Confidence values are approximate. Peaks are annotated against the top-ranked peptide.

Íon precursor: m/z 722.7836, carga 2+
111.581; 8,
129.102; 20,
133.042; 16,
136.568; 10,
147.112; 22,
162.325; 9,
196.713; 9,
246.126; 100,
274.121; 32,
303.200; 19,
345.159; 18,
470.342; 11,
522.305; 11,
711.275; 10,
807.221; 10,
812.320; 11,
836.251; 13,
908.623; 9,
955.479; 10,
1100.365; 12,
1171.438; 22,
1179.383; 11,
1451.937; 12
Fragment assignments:
147.112	y1 +K
711.275	y6
812.320	y7 +T
1171.438	y10 +AC(cam)Q
274.121	b2 +C(cam)L
345.159	b3 +A
129.102	y1-H2O
133.042	a1
246.126	a2
Matches:
  C(cam)LAC(cam)QTC(cam)SMADK: good, 90%
Elemental formula: C54H93N17O21S4 | Monoisotopic mass: 1443.5615 Da | Matched intensity: 62% | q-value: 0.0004 | Order not fixed by the main ion series: C1-L2, C4-Q5, C7-D11

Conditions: The sample material stems from Nitrospira moscoviensis. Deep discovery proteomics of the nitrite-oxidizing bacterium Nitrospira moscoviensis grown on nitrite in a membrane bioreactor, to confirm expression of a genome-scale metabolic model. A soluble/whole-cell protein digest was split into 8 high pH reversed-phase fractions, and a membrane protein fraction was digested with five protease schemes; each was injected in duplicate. Sample conditions: run type: fraction series; strain: M-1; genome: NZ_CP011801.1; material: cells; medium: NOB mineral salts medium with nitrite; setting: membrane bioreactor, steady state; extract: soluble protein fraction, high pH reversed-phase fractionated; fraction: high pH fraction 8. Protein cleavage by trypsin. Acquisition was done on Q Exactive.